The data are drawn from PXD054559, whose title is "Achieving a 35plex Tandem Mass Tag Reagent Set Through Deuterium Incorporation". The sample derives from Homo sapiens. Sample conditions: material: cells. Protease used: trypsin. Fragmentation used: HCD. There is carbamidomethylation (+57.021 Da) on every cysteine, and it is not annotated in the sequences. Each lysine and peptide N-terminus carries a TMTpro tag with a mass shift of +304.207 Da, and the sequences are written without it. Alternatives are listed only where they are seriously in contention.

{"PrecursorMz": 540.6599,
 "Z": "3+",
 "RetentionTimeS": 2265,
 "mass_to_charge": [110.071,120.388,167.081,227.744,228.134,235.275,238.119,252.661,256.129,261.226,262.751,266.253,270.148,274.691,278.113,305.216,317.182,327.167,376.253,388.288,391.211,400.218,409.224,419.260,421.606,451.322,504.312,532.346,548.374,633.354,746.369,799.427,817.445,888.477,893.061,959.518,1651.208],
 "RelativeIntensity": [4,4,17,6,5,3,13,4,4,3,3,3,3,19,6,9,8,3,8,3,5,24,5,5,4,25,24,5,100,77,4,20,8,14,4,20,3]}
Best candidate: AQEPSAAIPK (99%)
Chemical formula: C60[13C]14H124N14[15N]4O21
Error: +2.4 ppm
Share of listed intensity explained: 72%
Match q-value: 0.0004
Source protein: Splicing factor 3A subunit 1 (SF3A1, Q15459)
Organism: Homo sapiens
Measured neutral mass: 1618.958 Da
Residues the ladder does not order: P4-S5
Identified fragments: 451.322 is y1 | 548.374 is y2 | 274.691 is y2 2+ | 376.253 is b1 | 504.312 is b2 | 633.354 is b3 | 817.445 is b5 | 888.477 is b6 | 959.518 is b7 | 799.427 is b5-H2O | 238.119 is int(PSA-H2O) | 256.129 is int(PSA) | 327.167 is int(PSAA) | 305.216 is tag ion